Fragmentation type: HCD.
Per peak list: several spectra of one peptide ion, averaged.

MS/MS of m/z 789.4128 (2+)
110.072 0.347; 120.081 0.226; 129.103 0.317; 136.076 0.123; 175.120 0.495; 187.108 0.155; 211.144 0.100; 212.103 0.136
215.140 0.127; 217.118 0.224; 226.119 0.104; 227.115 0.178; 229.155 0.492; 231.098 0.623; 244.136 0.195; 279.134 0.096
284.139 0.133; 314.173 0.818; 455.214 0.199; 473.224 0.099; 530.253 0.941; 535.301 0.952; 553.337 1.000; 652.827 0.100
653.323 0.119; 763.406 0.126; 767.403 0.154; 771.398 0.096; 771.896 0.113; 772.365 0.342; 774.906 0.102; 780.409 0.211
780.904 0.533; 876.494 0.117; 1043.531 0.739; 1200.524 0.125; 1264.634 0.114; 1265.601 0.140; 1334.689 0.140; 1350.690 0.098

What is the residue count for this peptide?
Length: 13 residues.

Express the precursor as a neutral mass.
It comes to 1576.811 Da, via (m/z − 1.00728) × 2.

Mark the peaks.
y1 +R 175.120
y4 +FNV 535.301
y6 +ID 763.406
y7 +L 876.494
y11 1334.689
b2 +SR 244.136
b9 1043.531
b11^2 +FN 652.827
b2-NH3 227.115
precursor-H2O^2 780.409
precursor-NH3^2 780.904
imm H 110.072
imm F 120.081
imm Y 136.076
b11^2 13C 653.323

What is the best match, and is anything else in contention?
SRYTGHLIDFNVR, very strong, 99%

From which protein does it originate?
Respiratory nitrate reductase 1 alpha chain (narG, P09152), residues 637 to 649.

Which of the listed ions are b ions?
b2, b9 and b11.

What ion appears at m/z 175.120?
m/z 175.120 is assigned as y1, that is, the last residue (R), charge 1+.

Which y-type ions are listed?
y1, y4, y6, y7 and y11.